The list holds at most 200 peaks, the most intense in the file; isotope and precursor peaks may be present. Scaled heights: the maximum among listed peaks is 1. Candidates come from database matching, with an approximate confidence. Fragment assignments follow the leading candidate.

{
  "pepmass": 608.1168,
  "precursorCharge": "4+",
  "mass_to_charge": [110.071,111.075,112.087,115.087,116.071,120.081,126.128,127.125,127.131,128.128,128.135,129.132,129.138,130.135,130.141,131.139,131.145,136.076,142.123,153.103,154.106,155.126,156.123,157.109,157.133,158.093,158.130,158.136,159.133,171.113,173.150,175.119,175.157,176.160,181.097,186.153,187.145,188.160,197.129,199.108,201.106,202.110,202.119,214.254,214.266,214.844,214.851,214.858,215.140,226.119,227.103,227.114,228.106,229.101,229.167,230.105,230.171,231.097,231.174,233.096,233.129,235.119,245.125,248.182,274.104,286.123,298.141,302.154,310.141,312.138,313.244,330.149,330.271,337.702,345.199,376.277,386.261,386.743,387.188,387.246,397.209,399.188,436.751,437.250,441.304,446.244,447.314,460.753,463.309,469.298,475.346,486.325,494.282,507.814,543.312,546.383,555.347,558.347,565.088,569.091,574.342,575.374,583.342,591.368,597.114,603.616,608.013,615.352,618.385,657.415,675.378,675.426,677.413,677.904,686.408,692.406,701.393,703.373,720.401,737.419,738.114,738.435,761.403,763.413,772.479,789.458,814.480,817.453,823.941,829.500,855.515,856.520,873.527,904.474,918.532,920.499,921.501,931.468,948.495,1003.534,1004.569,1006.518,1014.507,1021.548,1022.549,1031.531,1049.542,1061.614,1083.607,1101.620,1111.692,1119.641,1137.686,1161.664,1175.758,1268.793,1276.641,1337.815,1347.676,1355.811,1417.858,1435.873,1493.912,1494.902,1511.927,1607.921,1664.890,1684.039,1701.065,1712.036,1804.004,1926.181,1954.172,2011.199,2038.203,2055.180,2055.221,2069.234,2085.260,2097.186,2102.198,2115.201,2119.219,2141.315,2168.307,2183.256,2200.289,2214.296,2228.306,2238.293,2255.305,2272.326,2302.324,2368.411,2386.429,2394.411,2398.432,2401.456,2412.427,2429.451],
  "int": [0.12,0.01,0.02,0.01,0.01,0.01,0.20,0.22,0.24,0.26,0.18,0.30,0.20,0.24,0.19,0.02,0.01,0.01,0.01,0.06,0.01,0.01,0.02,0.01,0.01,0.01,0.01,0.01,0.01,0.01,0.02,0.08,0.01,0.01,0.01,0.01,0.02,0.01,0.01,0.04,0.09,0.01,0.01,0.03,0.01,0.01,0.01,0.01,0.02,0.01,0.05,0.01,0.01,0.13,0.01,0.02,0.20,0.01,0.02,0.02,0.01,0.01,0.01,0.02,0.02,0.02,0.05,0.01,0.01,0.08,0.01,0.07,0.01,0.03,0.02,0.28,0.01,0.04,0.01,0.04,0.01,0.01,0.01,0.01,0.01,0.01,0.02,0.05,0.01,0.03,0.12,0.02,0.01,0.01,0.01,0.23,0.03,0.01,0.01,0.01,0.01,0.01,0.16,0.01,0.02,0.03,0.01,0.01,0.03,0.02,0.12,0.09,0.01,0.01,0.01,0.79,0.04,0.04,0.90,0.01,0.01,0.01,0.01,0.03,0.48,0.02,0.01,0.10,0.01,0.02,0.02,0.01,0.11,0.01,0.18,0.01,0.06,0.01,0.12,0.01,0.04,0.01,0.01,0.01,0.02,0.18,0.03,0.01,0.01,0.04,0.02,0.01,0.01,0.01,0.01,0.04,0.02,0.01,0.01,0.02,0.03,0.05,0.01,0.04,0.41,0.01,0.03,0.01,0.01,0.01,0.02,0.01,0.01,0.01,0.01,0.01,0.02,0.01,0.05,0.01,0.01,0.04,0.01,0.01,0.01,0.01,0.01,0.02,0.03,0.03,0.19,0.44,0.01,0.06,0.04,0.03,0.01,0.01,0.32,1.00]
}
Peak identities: [(112.087, "R-NH3 immonium"), (126.128, "tag reporter"), (127.125, "tag reporter"), (127.131, "tag reporter"), (128.128, "tag reporter"), (128.135, "tag reporter"), (129.132, "tag reporter"), (129.138, "tag reporter"), (130.135, "tag reporter"), (130.141, "tag reporter"), (131.139, "tag reporter"), (131.145, "tag reporter"), (157.109, "y1-H2O"), (158.093, "y1-NH3"), (175.119, "y1"), (230.171, "cleaved tag"), (231.174, "cleaved tag M+1"), (245.125, "y2-NH3"), (345.199, "b1"), (446.244, "b2"), (494.282, "b5-H2O(2+)"), (603.616, "prec-H2O(4+)"), (701.393, "y6"), (814.480, "y7"), (918.532, "b4"), (1161.664, "b6"), (1268.793, "y9"), (1493.912, "y11-H2O"), (1494.902, "y11-NH3"), (1511.927, "y11"), (1712.036, "b9-NH3"), (1926.181, "a11"), (1954.172, "b11"), (2038.203, "b12-NH3"), (2055.221, "b12"), (2085.260, "y14"), (2168.307, "b13"), (2238.293, "b14-NH3"), (2429.451, "prec")]
First choice: (tmt)-DTK(tmt)DSRPK(tmt)LPQTLSR (high)
Chemical formula: C97[13C]12H188N27[15N]3O31
Error: +0.4 ppm
Cleavages seen: 10 of 14
Protein: Anterior gradient protein 2 homolog (AGR2, O95994)
Location: 32-46
Taxon: Homo sapiens
Observed mass: 2428.438 Da
Residues whose order the peaks leave open: K3-D4, S5-R6, P7-K8, P10-Q11

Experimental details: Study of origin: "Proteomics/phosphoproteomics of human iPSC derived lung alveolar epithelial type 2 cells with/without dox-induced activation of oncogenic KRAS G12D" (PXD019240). Sample species: Homo sapiens. Digestion: trypsin. Source instrument: Q Exactive HF-X. Fragment m/z values are singly charged equivalents where a charge could be assigned, and as recorded otherwise.